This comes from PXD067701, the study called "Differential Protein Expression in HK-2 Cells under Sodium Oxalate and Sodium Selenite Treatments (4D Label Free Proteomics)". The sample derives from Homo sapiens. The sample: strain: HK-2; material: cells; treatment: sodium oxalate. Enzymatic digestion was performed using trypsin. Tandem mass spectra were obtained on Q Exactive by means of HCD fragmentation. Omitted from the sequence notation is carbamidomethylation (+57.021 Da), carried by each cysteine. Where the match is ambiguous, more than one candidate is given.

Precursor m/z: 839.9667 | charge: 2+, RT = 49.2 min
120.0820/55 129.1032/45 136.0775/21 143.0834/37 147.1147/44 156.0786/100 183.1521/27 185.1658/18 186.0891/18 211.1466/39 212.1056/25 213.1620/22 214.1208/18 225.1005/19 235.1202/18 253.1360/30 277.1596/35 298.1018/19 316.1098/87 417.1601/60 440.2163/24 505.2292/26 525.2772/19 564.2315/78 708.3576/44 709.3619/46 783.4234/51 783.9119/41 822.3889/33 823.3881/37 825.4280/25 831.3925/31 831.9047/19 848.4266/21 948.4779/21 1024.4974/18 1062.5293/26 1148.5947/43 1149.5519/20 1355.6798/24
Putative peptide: IPLTDNTVIEEHLGK, 50%; else something else, 50%
Precursor neutral mass: 1677.919 Da
What each peak is: {"y1+": 147.1147, "y12+": 1355.6798, "y14++": 783.4234, "b2+": 211.1466, "y1-H2O+": 129.1032, "a2+": 183.1521}